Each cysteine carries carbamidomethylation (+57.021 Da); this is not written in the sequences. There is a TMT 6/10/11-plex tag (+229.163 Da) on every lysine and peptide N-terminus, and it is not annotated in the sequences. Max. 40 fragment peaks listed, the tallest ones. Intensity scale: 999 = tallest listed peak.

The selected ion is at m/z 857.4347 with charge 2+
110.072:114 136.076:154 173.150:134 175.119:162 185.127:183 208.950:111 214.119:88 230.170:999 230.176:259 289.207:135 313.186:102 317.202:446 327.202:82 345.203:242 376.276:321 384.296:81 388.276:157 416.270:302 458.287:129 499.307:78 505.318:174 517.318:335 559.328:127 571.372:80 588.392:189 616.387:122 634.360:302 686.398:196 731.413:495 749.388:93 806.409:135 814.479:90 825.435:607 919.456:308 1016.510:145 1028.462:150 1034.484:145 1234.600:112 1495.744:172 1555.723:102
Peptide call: SVTVDSM[+15.9949]DEEK
Assignment confidence: secure
Precursor error: +0.2 ppm | Matched intensity: 65% | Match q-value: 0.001 | Organism: Homo sapiens
Peak labels: 230.17 -> whole tag; 825.44 -> precursor-CH4SO++; 731.41 -> b5+; 317.20 -> b1+; 517.32 -> b3+; 376.28 -> y1+; 919.46 -> y6-CH4SO+; 634.36 -> y3+; 416.27 -> b2+; 588.39 -> a4+; 505.32 -> y2+; 388.28 -> a2+; 1034.48 -> y7-CH4SO+; 1016.51 -> b8-CH4SO+; 289.21 -> a1+; 616.39 -> b4+; 1234.60 -> y9-CH4SO+; 749.39 -> y4+; 499.31 -> b3-H2O+

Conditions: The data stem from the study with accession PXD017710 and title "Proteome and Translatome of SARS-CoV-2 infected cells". Organism: Homo sapiens. Proteins were proteolysed with trypsin. Setup: Q Exactive HF, HCD.